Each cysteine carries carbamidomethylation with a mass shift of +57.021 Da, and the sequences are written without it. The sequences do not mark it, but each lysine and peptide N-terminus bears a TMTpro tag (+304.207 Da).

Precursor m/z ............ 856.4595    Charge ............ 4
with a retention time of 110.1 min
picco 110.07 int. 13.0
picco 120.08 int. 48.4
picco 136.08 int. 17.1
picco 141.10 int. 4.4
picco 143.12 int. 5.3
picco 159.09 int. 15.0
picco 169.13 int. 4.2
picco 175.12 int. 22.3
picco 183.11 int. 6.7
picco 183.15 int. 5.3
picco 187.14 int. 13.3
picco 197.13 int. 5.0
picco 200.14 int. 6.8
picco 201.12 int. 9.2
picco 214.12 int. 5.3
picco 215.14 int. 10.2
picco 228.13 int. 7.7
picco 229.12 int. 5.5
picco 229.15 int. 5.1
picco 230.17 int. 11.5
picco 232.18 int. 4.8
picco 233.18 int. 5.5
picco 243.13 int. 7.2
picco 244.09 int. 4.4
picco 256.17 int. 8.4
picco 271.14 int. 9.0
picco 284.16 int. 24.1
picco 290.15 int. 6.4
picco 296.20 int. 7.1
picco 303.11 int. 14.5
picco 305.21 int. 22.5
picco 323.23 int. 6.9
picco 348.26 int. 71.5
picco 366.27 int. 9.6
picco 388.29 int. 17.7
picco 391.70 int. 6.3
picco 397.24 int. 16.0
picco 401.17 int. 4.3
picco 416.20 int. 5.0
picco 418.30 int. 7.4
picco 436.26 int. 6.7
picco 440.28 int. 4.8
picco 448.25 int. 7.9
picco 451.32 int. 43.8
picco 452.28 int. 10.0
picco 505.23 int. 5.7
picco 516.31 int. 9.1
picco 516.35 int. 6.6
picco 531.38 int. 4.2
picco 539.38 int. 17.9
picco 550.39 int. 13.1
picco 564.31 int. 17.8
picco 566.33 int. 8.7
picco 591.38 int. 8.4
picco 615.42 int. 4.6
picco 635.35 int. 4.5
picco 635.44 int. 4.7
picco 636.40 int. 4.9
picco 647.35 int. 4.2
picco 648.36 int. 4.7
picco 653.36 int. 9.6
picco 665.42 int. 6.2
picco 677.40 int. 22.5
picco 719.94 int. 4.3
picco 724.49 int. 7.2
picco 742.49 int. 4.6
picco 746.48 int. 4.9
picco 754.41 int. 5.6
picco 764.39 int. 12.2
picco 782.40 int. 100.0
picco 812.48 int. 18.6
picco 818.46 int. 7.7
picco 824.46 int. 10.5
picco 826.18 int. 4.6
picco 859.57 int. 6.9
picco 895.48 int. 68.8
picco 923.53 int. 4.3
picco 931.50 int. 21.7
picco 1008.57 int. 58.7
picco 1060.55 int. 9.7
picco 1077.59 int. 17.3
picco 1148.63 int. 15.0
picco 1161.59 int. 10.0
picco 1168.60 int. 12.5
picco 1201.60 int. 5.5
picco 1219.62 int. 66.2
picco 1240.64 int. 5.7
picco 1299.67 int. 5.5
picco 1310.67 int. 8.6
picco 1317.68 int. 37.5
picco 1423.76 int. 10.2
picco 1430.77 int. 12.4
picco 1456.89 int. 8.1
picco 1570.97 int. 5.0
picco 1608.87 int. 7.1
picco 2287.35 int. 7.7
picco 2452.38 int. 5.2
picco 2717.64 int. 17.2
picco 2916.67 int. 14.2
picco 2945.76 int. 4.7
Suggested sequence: FNSEILCAALWGVNLLVGTENGLMLLDR - secure
Monoisotopic mass: 3421.8063 Da
Error: +0.8 ppm
Intensity explained: 43%
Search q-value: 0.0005
Stretches of unproven order: W11-L15, V17-G18, N21-L23
Annotation: b4 (782.40) | b5 (895.48) | b6 (1008.57) | imm. F (120.08) | y12 (1317.68) | tag ion (305.21) | y1 (175.12) | y8 (931.50) | imm. W (159.09) | int CAA (303.11) | b7 (1168.60) | y13 (1430.77) | b4-H2O (764.39) | b10 (1423.76) | y10 (1161.59) | b1 (452.28) | y9 (1060.55) | b3 (653.36) | y4 (516.31) | int GVN (271.14) | b2 (566.33) | b9 (1310.67) | int AAL (256.17) | y2 (290.15) | a4 (754.41) | y12-H2O (1299.67) | y11-NH3 (1201.60) | int LCAA (416.20) | int VNLL (440.28) | b3-H2O (635.35) | y5 (647.35)

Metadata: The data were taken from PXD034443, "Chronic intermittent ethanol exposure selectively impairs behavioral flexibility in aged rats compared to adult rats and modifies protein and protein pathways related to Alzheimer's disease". The biological source of the sample is Rattus norvegicus. Experimental condition: material: hippocampus; time: young adult (8 weeks old at start); tmt mix: ethanol gavage and water gavage rats; fraction: 1. The protease here was trypsin. The measurements were made on Q Exactive HF.